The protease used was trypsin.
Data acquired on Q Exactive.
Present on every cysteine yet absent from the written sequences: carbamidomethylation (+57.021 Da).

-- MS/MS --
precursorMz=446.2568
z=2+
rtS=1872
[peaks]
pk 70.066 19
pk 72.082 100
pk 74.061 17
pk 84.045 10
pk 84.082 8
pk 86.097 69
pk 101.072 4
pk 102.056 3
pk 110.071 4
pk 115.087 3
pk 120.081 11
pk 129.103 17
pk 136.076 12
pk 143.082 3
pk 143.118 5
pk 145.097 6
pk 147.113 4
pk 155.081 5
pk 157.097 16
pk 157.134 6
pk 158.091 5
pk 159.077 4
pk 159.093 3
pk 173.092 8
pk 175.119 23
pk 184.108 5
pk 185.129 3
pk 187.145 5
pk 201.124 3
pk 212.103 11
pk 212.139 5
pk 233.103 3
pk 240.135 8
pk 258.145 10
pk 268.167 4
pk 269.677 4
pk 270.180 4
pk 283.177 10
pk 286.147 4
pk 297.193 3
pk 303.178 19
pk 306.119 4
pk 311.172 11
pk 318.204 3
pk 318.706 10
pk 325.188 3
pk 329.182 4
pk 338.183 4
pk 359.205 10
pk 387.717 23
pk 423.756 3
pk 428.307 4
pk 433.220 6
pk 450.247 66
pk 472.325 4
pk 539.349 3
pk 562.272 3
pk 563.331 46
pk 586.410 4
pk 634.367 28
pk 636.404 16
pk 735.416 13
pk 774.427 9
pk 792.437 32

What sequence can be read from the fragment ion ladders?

The precursor appears at m/z 446.2568 with charge 2+; its neutral mass is 890.499 Da.

y series, read from the C-terminus, beginning at water plus a proton (19.018):
y1 175.119: +156.101 = R
y(n) 303.178: +128.059 = a mass that would fit Q, or A + G
y(n) 450.247: +147.069 = F
y(n) 563.331: +113.084 = L/I
y(n) 634.367: +71.036 = A
y(n) 735.416: +101.049 = T
y(n) 792.437: +57.021 = G
The last y ion falls 99.07 short of MH+, which corresponds to V

b-ion series, N-terminus onward, starting at 1.007 (a proton):
b(n) 157.097: +156.090 = a mass that would fit R, or G + V
b(n) 258.145: +101.048 = T
b(n) 329.182: +71.037 = A

That gives VGTALF[gap 128.059]R; these steps do not settle the rest. Leu and Ile weigh the same, so both are written L.

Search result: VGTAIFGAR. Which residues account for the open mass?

Gap 128.059 -> GA (128.059)
Its calculated mass is 890.497 Da, and the precursor gives 890.499.

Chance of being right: 99%
Annotation:
72.082  imm. V
74.061  imm. T
86.097  imm. L/I
120.081  imm. F
129.103  a2
145.097  int. TA-CO
155.081  int. TA-H2O
157.097  b2
157.134  int. AI-CO
158.091  y1-NH3
159.077  int. GT
173.092  int. TA
175.119  y1
185.129  int. AI
240.135  b3-H2O
258.145  b3
303.178  y3
311.172  b4-H2O
329.182  b4
359.205  y7-H2O^2
387.717  y8-H2O^2
433.220  y4-NH3
450.247  y4
563.331  y5
634.367  y6
735.416  y7
774.427  y8-H2O
792.437  y8